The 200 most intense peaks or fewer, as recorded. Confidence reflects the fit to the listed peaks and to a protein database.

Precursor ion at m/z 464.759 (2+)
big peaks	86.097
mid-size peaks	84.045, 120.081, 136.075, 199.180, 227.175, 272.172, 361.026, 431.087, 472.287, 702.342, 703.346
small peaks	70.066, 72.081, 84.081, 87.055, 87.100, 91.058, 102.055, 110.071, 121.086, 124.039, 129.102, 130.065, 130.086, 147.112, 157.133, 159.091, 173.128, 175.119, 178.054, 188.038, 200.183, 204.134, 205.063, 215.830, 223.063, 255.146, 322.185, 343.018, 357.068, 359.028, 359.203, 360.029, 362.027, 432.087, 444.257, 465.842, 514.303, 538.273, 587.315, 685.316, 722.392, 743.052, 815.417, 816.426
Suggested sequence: ILDDLSPR
Match confidence: 99%
Elemental formula: C40H69N11O14
Explained intensity: 55%
Bonds covered: 7 of 7
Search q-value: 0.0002
Protein's organism: Homo sapiens
Observed mass: 927.503 Da
Residues whose order the peaks leave open: none
Matched peaks: 70.07 [imm P], 86.10 [imm L/I], 87.10 [imm L/I M+1], 175.12 [y1], 199.18 [a2], 200.18 [a2 M+1], 227.18 [b2], 255.15 [y2-NH3], 272.17 [y2], 359.20 [y3], 472.29 [y4], 587.32 [y5], 685.32 [y6-NH3], 702.34 [y6], 703.35 [y6 M+1], 815.42 [y7], 816.43 [y7 M+1]

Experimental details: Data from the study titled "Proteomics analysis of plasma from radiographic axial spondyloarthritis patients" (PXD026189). Material from Homo sapiens was analysed. The sample: material: depleted plasma; time: baseline; treatment: none (pre-treatment); clinical group: axial spondyloarthritis, responder. Digestion was done with trypsin. Measured on Q Exactive HF.